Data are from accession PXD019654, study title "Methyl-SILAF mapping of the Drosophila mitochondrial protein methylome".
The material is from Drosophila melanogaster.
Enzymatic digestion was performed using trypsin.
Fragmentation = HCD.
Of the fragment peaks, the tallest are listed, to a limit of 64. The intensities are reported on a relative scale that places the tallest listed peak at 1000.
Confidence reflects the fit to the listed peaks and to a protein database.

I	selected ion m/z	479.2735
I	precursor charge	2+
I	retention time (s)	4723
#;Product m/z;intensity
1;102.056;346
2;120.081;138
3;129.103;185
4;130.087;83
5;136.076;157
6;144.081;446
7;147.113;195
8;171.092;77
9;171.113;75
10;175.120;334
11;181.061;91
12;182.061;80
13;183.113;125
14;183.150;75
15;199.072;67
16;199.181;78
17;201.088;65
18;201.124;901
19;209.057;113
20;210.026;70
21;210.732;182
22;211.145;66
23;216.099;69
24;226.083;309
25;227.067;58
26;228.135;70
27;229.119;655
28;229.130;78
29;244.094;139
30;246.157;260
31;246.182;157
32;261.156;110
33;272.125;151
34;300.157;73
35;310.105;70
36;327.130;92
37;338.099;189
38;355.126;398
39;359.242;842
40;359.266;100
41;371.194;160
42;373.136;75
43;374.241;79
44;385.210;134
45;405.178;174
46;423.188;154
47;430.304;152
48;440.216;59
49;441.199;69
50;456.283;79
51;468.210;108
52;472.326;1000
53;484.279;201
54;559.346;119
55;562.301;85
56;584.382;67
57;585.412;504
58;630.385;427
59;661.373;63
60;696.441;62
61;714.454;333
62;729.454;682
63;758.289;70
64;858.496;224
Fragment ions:
  175.120 y1
  246.157 y2
  359.242 y3
  472.326 y4
  585.412 y5
  714.454 y6
  244.094 b2
  373.136 b3
  229.130 y2-NH3
  696.441 y6-H2O
  226.083 b2-H2O
  227.067 b2-NH3
  355.126 b3-H2O
  468.210 b4-H2O
  102.056 a1
  216.099 a2
Sequences that fit:
1) ENELILAR, 99%
Modified residues: none; Error: +3.5 ppm; Bonds covered: 6 of 7; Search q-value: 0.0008; Taxon: Drosophila melanogaster; Termini: one end was not made by the enzyme; Residues whose order the peaks leave open: E1-N2